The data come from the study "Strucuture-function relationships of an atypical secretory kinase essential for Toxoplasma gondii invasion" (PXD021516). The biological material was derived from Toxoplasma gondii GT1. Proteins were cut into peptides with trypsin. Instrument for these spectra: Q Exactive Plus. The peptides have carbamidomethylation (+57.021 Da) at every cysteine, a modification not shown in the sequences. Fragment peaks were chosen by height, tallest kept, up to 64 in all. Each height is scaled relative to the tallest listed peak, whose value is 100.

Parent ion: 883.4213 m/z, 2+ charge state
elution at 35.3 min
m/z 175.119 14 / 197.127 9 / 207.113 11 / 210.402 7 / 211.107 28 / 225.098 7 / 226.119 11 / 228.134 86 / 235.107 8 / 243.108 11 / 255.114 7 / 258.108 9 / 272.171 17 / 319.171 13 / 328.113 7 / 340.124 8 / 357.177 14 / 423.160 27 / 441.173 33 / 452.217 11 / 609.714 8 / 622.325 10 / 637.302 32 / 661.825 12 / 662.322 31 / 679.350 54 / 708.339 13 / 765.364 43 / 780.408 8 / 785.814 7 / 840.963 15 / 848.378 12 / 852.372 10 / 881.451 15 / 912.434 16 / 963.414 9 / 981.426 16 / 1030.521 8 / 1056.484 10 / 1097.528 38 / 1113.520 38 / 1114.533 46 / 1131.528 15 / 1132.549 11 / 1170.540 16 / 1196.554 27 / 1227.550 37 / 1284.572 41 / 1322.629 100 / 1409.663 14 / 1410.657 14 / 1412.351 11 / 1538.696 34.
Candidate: VQESPQSETTPFYPR - 0.99
PTMs: none
Calculated monoisotopic mass: 1764.8319 Da
Explained intensity: 45%
Annotated peaks:
m/z 175.119 14 y1 / 197.127 9 ? / 207.113 11 ? / 210.402 7 ? / 211.107 28 b2-NH3 / 225.098 7 ? / 226.119 11 int(PQ) / 228.134 86 b2 / 235.107 8 ? / 243.108 11 ? / 255.114 7 ? / 258.108 9 int(QE) / 272.171 17 y2 / 319.171 13 ? / 328.113 7 ? / 340.124 8 ? / 357.177 14 b3 / 423.160 27 ? / 441.173 33 ? / 452.217 11 ? / 609.714 8 ? / 622.325 10 ? / 637.302 32 ? / 661.825 12 y11++ / 662.322 31 y5-NH3 / 679.350 54 y5 / 708.339 13 ? / 765.364 43 ? / 780.408 8 y6 / 785.814 7 ? / 840.963 15 ? / 848.378 12 ? / 852.372 10 ? / 881.451 15 y7 / 912.434 16 ? / 963.414 9 ? / 981.426 16 ? / 1030.521 8 ? / 1056.484 10 ? / 1097.528 38 y9 / 1113.520 38 ? / 1114.533 46 ? / 1131.528 15 ? / 1132.549 11 ? / 1170.540 16 ? / 1196.554 27 ? / 1227.550 37 ? / 1284.572 41 ? / 1322.629 100 y11 / 1409.663 14 y12 / 1410.657 14 y12 M+1 / 1412.351 11 ? / 1538.696 34 y13.